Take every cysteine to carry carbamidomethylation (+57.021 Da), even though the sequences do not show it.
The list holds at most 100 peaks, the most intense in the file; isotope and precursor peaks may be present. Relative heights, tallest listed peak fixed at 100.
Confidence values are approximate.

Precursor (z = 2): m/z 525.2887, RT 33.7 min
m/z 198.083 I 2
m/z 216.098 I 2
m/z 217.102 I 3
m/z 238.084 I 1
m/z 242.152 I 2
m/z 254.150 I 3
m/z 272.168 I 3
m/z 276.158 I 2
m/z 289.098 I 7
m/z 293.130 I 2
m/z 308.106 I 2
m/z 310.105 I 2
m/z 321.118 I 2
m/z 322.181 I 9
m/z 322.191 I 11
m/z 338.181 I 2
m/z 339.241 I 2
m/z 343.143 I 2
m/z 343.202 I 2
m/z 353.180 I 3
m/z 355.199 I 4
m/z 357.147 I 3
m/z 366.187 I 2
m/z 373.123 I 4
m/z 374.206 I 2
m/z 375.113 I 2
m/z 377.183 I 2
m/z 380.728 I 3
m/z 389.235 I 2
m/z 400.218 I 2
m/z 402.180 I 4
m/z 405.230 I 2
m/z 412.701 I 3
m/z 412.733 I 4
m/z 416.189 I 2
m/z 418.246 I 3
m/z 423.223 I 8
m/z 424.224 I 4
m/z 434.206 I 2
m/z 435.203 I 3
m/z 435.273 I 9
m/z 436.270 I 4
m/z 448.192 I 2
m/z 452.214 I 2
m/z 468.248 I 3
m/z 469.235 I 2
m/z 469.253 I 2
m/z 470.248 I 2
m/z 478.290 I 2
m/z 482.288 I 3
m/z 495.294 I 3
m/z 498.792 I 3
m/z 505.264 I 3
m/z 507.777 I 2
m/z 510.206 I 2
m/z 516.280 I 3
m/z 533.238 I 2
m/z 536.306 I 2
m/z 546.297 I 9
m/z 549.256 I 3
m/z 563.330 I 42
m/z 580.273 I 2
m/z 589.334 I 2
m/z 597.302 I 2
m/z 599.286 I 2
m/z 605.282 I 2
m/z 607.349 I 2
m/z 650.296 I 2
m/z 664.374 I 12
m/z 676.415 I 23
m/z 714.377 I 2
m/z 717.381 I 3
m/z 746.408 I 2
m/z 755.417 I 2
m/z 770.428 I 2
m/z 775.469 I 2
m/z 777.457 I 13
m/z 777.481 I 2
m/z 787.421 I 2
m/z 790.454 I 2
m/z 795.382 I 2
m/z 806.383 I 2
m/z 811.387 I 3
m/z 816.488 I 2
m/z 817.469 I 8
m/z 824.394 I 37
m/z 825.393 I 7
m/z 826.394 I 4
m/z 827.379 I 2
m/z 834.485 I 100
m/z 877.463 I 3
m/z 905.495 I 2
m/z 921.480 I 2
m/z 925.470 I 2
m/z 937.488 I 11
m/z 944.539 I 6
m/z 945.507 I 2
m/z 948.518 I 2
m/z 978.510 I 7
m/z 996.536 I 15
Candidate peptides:
1) SQGTLQLFR (near certain, 99%)
Calculated mass: 1048.5665 Da
Precursor mass error: -3.5 ppm
Bond coverage: 6 of 8
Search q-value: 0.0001
Peak annotations: 216.098 b2 | 242.152 int. LQ | 322.191 y2 | 389.235 y6++ | 400.218 int. QGTL | 418.246 y3-NH3 | 435.273 y3 | 563.330 y4 | 597.302 b6-H2O | 676.415 y5 | 777.457 y6 | 834.485 y7 | 944.539 y8-H2O
Another precursor seems to contribute: ILCGAIFEK [z=2] - 276.158 y2 | 423.223 y3 | 536.306 y4 | 607.349 y5 | 824.394 y7 | 937.488 y8

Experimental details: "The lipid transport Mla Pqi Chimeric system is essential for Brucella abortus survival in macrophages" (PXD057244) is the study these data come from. Derived from Brucella abortus. Sample conditions: material: cell lysate; extract: Strep-tag affinity pull-down of MpcA (MagStrep XT beads). The proteins were cleaved with trypsin. MS/MS acquired on timsTOF Pro.